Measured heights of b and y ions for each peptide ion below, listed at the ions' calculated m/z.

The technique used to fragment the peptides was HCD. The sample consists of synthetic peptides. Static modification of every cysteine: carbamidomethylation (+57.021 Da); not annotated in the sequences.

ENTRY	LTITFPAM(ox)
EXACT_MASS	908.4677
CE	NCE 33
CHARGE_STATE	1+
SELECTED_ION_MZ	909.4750
      m/e    Height Annotation
=============================
  166.053       180        y1
  215.139        90        b2
  237.090       140        y2
  334.143       999        y3
  429.271        50        b4
  481.212       160        y4
$$$$

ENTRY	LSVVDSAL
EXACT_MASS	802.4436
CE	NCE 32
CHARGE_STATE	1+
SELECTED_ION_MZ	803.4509
      m/e    Height Annotation
=============================
  132.102        44        y1
  201.123       289        b2
  203.139       155        y2
  290.171       200        y3
  300.192       999        b3
  399.260       644        b4
  405.198       133        y4
  504.266       422        y5
  514.287       555        b5
  601.319       222        b6
  603.335       155        y6
  672.356       400        b7
$$$$

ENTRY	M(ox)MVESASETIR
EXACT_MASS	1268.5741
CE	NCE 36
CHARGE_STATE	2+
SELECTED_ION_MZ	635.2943
      m/e    Height Annotation
=============================
  175.119       180        y1
  279.083       500        b2
  288.203        40        y2
  378.152       420        b3
  389.251       110        y3
  518.293        40        y4
  605.325       170        y5
  676.362       190        y6
  763.394       589        y7
  892.437       999        y8
  991.505       759        y9
 1122.546       120       y10
$$$$

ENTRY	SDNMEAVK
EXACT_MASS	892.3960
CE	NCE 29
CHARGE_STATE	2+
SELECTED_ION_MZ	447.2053
      m/e    Height Annotation
=============================
  147.113       699        y1
  203.066       629        b2
  246.181       230        y2
  317.109       160        b3
  317.218       380        y3
  446.261       370        y4
  577.301       450        y5
  691.344       999        y6
  806.371       300        y7
$$$$